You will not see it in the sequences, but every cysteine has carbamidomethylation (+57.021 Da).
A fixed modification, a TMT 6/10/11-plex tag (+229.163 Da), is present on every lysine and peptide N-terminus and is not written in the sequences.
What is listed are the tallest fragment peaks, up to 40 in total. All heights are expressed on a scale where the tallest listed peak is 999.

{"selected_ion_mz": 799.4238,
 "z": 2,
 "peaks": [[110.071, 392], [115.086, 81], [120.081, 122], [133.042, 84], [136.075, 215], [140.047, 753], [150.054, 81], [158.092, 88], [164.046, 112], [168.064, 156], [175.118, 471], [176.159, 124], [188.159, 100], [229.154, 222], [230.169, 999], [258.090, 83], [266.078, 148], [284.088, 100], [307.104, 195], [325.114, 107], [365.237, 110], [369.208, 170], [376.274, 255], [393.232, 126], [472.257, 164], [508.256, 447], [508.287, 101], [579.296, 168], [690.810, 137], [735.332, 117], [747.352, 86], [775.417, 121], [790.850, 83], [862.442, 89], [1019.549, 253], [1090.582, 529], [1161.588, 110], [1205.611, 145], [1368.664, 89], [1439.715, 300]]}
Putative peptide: YDAPVSVEAYVR
Assignment confidence: 99%
Could also be: none found
Modified residues: only the fixed ones | Precursor mass error: -1.3 ppm | Matched intensity: 42% | Bond coverage: 8 of 11 | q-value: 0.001 | Precursor neutral mass: 1596.833 Da | Residues the ladder does not order: P4-V5, V7-E8, Y10-V11
Labelled peaks:
| m/z | ion |
|---|---|
| 136.075 | imm Y |
| 158.092 | y1-NH3 |
| 175.118 | y1 |
| 230.169 | whole tag |
| 365.237 | a1 |
| 393.232 | b1 |
| 508.256 | b2 |
| 508.287 | y4 |
| 579.296 | b3 |
| 775.417 | b5 |
| 862.442 | b6 |
| 1019.549 | y9 |
| 1161.588 | b9 |
| 1205.611 | y11 |

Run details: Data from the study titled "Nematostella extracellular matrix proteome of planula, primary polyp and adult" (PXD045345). The specimen is from Nematostella vectensis. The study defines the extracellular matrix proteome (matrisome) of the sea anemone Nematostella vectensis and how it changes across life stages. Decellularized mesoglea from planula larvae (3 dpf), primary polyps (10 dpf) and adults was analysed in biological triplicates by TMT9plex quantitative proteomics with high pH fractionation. The sample: material: decellularized mesoglea (extracellular matrix). Cleaved with trypsin. The data come from Q Exactive.